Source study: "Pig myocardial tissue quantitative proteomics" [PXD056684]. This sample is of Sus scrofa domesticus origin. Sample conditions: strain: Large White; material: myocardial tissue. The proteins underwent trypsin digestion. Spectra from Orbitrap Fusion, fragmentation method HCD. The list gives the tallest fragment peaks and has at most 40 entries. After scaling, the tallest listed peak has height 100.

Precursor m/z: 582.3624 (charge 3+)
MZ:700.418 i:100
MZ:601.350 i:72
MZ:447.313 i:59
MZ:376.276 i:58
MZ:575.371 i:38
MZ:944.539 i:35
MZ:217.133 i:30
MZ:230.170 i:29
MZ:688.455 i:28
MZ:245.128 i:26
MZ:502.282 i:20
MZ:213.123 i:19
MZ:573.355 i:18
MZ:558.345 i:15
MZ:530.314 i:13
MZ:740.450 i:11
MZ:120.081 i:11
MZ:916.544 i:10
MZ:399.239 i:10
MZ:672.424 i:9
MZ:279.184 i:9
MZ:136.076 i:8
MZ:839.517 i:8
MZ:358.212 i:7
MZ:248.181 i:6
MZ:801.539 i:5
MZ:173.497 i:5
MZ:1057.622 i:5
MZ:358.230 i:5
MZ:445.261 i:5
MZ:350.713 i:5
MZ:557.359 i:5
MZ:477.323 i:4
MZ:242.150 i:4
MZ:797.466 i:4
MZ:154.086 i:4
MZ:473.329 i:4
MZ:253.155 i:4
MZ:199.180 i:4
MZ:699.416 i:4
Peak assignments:
120.08 → imm F
217.13 → PF-28 internal
230.17 → whole tag
242.15 → LQ internal
245.13 → PF internal
358.21 → PFI internal
358.23 → b1
376.28 → y1
445.26 → b2
447.31 → y2
502.28 → b3
557.36 → y3-18
558.35 → y3-17
573.36 → a4
575.37 → y3
601.35 → b4
672.42 → a5
688.46 → y4
700.42 → b5
797.47 → b6
801.54 → y5
916.54 → a7
944.54 → b7
1057.62 → b8
Top hit: (tmt)-QSGVVPFILQAK(tmt)
P(correct): 99%
Mods: a TMT 6/10/11-plex tag on the N-terminus and a TMT 6/10/11-plex tag on K12 | Intensity explained: 84% | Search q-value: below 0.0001